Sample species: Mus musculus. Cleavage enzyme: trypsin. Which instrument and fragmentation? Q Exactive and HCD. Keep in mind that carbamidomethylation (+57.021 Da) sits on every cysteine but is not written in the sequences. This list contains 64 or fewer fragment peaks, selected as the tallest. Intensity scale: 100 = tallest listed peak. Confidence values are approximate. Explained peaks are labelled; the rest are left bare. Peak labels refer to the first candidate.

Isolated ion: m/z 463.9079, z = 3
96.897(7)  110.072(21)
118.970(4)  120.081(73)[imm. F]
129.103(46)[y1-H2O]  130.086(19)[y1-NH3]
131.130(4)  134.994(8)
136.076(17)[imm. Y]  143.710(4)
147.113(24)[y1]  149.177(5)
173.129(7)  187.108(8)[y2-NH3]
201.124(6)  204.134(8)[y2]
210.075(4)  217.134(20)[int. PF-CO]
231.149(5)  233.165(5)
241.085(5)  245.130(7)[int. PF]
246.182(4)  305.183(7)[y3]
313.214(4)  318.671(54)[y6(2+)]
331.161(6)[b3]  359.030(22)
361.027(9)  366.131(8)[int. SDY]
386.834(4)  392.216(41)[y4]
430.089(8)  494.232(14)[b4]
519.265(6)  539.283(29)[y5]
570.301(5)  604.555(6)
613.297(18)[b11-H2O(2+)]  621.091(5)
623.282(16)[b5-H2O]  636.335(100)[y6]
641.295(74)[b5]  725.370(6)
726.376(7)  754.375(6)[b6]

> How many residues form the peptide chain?
A total of 12 residues.

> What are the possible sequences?
KSDYFIPFSTGK (secure)

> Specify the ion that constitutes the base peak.
m/z 636.335 = y6; the last 6 residues (PFSTGK), charge 1+.